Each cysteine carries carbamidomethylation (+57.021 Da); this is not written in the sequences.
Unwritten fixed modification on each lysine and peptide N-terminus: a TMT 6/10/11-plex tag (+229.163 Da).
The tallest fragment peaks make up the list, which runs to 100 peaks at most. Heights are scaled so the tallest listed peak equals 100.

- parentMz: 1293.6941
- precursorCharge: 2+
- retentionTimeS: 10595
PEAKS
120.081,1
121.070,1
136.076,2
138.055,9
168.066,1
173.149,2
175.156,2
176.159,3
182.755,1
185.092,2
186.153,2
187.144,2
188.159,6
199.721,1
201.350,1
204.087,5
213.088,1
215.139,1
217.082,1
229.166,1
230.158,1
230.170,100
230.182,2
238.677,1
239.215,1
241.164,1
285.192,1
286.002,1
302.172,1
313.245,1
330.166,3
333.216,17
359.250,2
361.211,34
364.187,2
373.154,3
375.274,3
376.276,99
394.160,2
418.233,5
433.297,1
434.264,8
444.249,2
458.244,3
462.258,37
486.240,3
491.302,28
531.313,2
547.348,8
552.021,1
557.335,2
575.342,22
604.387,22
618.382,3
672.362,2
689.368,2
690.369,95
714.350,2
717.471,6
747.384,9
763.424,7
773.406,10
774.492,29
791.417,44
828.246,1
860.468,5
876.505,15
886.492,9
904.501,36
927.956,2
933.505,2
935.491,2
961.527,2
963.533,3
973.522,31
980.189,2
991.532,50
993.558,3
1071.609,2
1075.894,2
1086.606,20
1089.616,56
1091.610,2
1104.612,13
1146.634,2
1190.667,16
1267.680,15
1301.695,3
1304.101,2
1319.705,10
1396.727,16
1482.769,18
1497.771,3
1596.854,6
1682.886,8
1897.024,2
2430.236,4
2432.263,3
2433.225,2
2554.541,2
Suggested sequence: MTLDTLSIYETPSMGLLDK
Match probability: 0.99
Formula: C109[13C]8H194N22[15N]2O36S2 | Error: -0.1 ppm | Explained intensity: 88% | Backbone bonds with an ion: 16 of 18 | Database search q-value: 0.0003 | Protein match: Eukaryotic translation initiation factor 3 subunit B (EIF3B, P55884) | Protein positions: 441-459 | Observed mass: 2585.374 Da | Order not fixed by the main ion series: P12-M14
What each peak is: 136.076 (immonium Y) | 185.092 (internal-PS) | 187.144 (internal-TL-28) | 215.139 (internal-TL) | 217.082 (internal-DT) | 230.170 (whole tag) | 302.172 (internal-TLS) | 330.166 (internal-TLD) | 333.216 (a1) | 359.250 (y1-17) | 361.211 (b1) | 364.187 (internal-SIY) | 373.154 (internal-PSMG) | 376.276 (y1) | 394.160 (internal-YET) | 434.264 (a2) | 444.249 (b2-18) | 462.258 (b2) | 486.240 (internal-PSMGL) | 491.302 (y2) | 547.348 (a3) | 557.335 (b3-18) | 575.342 (b3) | 604.387 (y3) | 672.362 (b4-18) | 690.369 (b4) | 717.471 (y4) | 763.424 (a5) | 773.406 (b5-18) | 774.492 (y5) | 791.417 (b5) | 876.505 (a6) | 886.492 (b6-18) | 904.501 (b6) | 963.533 (a7) | 973.522 (b7-18) | 991.532 (b7) | 1071.609 (y8-18) | 1086.606 (b8-18) | 1089.616 (y8) | 1104.612 (b8) | 1190.667 (y9) | 1267.680 (b9) | 1301.695 (y10-18) | 1319.705 (y10) | 1396.727 (b10) | 1482.769 (y11) | 1497.771 (b11) | 1682.886 (y13) | 1897.024 (y15)

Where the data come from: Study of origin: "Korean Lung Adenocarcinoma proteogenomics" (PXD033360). The sample material stems from Homo sapiens. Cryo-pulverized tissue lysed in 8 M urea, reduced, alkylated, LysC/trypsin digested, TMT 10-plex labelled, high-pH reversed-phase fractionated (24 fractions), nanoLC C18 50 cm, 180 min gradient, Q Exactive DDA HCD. Sample conditions: material: lung tissue; clinical group: never-smoker lung adenocarcinoma without EGFR or ALK alteration; extract: tryptic peptides, high-pH reversed-phase fraction, global proteome; fraction: 8. For digestion, trypsin was used. How were the spectra acquired? On Q Exactive, using HCD.